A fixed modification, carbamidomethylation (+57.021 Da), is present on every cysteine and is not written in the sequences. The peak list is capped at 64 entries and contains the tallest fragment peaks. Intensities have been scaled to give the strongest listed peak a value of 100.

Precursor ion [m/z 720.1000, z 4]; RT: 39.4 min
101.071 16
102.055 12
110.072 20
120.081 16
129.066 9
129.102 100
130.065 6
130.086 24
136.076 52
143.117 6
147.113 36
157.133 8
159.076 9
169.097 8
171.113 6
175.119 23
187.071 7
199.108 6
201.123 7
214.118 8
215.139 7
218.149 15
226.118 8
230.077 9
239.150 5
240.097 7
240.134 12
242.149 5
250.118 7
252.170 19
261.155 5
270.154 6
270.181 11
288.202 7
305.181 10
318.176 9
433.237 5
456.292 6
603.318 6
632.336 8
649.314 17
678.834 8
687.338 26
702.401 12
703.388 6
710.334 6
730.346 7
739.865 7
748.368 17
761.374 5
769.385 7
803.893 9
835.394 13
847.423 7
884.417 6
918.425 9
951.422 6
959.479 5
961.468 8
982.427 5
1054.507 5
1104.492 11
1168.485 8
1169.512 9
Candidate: KQFDAGTVNYEQPTKDGIDHSNIGNK picked at isotope +1 [85%]; or KQFDAGTVNYEQ[Deamidated]PTKDGIDHSNIGNK [5%]
Deamidation and a 13C precursor both add about 1 Da.
PTMs: none
Calculated mass: 2875.3737 Da
Matched intensity: 54%
Taxon: Homo sapiens
Neutral mass: 2876.371 Da (M+1 peak)
Explained peaks, assuming the first: 101.071 (Q immonium); 102.055 (E immonium); 110.072 (H immonium); 120.081 (b2-H2O++); 129.102 (y1-H2O); 130.086 (y1-NH3); 136.076 (Y immonium); 147.113 (y1); 239.150 (b2-H2O); 240.134 (b2-NH3); 261.155 (y2); 318.176 (y3); 632.336 (y6); 649.314 (y12++); 710.334 (y19+++); 730.346 (b7-H2O); 739.865 (y14-NH3++); 748.368 (b7); 769.385 (y7); 803.893 (y15-NH3++); 847.423 (b8); 884.417 (y8); 961.468 (b9); 1054.507 (y10)

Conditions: The biological material was derived from Homo sapiens. Recorded for this sample: material: peripheral blood mononuclear cells; treatment: inflammatory stimulation plus dexamethasone; extract: nuclear proteins; method: Q Exactive LC-MS/MS. The digesting enzyme was trypsin. Fragmentation was carried out by HCD.